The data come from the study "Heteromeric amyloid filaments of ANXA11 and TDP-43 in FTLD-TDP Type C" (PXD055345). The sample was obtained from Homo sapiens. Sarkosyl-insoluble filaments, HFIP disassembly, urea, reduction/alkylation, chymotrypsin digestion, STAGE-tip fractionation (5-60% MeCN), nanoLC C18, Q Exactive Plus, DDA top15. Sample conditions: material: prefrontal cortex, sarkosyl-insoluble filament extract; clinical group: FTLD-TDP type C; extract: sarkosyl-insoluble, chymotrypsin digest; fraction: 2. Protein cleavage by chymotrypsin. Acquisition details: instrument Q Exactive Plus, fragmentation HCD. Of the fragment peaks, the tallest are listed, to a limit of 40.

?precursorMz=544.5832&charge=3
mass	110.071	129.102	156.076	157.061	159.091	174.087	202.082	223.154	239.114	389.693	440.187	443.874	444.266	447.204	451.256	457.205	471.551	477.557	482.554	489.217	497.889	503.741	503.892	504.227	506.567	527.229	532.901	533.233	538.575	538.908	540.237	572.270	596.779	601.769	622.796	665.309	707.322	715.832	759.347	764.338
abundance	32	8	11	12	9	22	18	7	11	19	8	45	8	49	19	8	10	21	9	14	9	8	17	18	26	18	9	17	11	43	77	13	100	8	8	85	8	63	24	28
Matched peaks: 389.693: y5++, 447.204: y6++ +D, 540.237: y8++ +GE, 596.779: y9++ +I, 665.309: y10++ +H, 443.874: y10+++, 715.832: y11++ +T, 477.557: y11+++, 759.347: y12++ +S, 506.567: y12+++, 202.082: b2 +NS, 440.187: b4 +TH, 707.322: y11-NH3++, 174.087: a2, 538.575: p-H2O+++, 538.908: p-NH3+++, 239.114: internal-TH, 110.071: imm. H, 159.091: imm. W
Potential peptides:
#1 NSTHIGEDRC(cam)RTW | 99%
Formula: C66H102N24O23S; Matched intensity: 72%; Bonds covered: 7 of 12; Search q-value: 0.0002; Protein: LETM1 domain-containing protein 1 (LETMD1, Q6P1Q0); Observed mass: 1630.728 Da; Order not fixed by the main ion series: G6-E7, R9-W13